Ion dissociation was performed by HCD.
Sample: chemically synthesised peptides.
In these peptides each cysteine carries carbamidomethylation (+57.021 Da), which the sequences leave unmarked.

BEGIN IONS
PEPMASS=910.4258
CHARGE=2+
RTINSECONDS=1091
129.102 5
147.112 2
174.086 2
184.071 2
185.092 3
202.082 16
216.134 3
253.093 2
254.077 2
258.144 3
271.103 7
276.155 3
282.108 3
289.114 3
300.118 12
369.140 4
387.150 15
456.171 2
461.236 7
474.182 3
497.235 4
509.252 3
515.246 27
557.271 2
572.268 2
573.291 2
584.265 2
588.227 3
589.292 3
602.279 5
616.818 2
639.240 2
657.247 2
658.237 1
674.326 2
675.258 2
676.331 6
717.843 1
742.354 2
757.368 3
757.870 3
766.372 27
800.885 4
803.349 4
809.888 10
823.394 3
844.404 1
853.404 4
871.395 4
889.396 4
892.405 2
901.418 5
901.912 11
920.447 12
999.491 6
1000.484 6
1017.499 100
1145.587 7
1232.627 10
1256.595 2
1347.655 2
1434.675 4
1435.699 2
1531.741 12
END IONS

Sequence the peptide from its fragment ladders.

Since the precursor at m/z 910.4258 has charge 2+, its neutral mass is 1818.837 Da.

The y ions, taken from the C-terminus, build up from water plus a proton (19.018):
y1 147.112: +128.094 = K
y2 276.155: +129.043 = E
y4 461.236: +185.081 = perhaps A + N, or G + Q (order unknown)
y5 589.292: +128.056 = Q
y6 676.331: +87.039 = S
y7 823.394: +147.063 = F
y8 920.447: +97.053 = P
y9 1017.499: +97.052 = P
y10 1145.587: +128.088 = K
y11 1232.627: +87.040 = S
y12 1347.655: +115.028 = D
y13 1434.675: +87.020 = S
y14 1531.741: +97.066 = P
The gap from the last y ion to the whole peptide (MH+) is 288.10, which corresponds to perhaps C(+57.02) + Q (order unknown)

Reading the b ions from the N-terminus, with a proton (1.007) as the start:
b2 202.082: +201.075 = perhaps N + S (order unknown)
b3 289.114: +87.032 = S
b ion 588.227: +299.113 = an unread stretch
b ion 675.258: +87.031 = S
b ion 803.349: +128.091 = K

These steps get as far as (201.075 Da)SPSDSKPPFSQ(185.081 Da)EK, leaving the gaps open.

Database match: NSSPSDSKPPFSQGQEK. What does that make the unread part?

201.075 Da is NS, whose residues add up to 201.075.
185.081 Da is GQ, whose residues add up to 185.080.
Calculated mass 1818.838 Da; observed 1818.837 Da.

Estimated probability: 0.99
Interpreted peaks: 129.102 (y(1)-H2O) | 147.112 (y(1)) | 174.086 (a(2)) | 184.071 (b(2)-H2O) | 185.092 (internal-SP) | 202.082 (b(2)) | 216.134 (internal-SK) | 258.144 (y(2)-H2O) | 271.103 (b(3)-H2O) | 276.155 (y(2)) | 282.108 (internal-PSD-H2O) | 289.114 (b(3)) | 300.118 (internal-PSD) | 369.140 (b(4)-NH3) | 387.150 (internal-SPSD) | 456.171 (b(5)-NH3) | 461.236 (y(4)) | 509.252 (y(9) 2+) | 515.246 (internal-PSDSK) | 557.271 (internal-PPFSQ) | 572.268 (y(5)-NH3) | 588.227 (b(6)) | 589.292 (y(5)) | 616.818 (y(11) 2+) | 657.247 (b(7)-H2O) | 658.237 (b(7)-NH3) | 674.326 (y(12) 2+) | 675.258 (b(7)) | 676.331 (y(6)) | 717.843 (y(13) 2+) | 757.368 (y(14)-H2O 2+) | 757.870 (y(14)-NH3 2+) | 766.372 (y(14) 2+) | 800.885 (y(15)-H2O 2+) | 803.349 (b(8)) | 809.888 (y(15) 2+) | 823.394 (y(7)) | 844.404 (y(16)-H2O 2+) | 853.404 (y(16) 2+) | 901.418 (prec-H2O 2+) | 901.912 (prec-NH3 2+) | 920.447 (y(8)) | 999.491 (y(9)-H2O) | 1000.484 (y(9)-NH3) | 1017.499 (y(9)) | 1145.587 (y(10)) | 1232.627 (y(11)) | 1347.655 (y(12)) | 1434.675 (y(13)) | 1531.741 (y(14))